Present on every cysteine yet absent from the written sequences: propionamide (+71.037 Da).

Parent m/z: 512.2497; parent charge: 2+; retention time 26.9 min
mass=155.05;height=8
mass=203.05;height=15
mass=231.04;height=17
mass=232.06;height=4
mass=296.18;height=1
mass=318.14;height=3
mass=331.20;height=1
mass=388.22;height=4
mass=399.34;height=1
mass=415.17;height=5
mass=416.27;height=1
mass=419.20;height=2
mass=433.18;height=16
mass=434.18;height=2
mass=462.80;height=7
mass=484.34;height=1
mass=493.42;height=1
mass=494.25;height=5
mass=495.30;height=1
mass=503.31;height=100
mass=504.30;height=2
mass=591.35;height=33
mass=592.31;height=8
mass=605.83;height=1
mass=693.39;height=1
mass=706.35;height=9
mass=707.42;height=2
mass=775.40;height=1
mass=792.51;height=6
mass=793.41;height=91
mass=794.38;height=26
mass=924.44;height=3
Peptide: VMSDPYVGR
ID confidence: 0.99
Formula: C44H70N12O14S
Calculated monoisotopic mass: 1022.4855 Da
Precursor mass error: -0.7 ppm
Intensity explained: 94%
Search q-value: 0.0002
Precursor neutral mass: 1022.485 Da
Peak labels: y3 331.20; y4 494.25; y5 591.35; y6 706.35; y7 793.41; y8 924.44; y8++ 462.80; b2 231.04; b3 318.14; b4 433.18; b6 693.39; b7 792.51; y7-H2O++ 388.22; b4-H2O 415.17; a2 203.05; p-H2O++ 503.31; b4-H2O isotope 416.27; b4 isotope 434.18; y4 isotope 495.30; y5 isotope 592.31; y6 isotope 707.42; y7 isotope 794.38

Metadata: The protease here was trypsin. Fragmentation: CID; instrument: LTQ Orbitrap Velos. Low-resolution MS/MS; allow 0.5 m/z on fragment masses.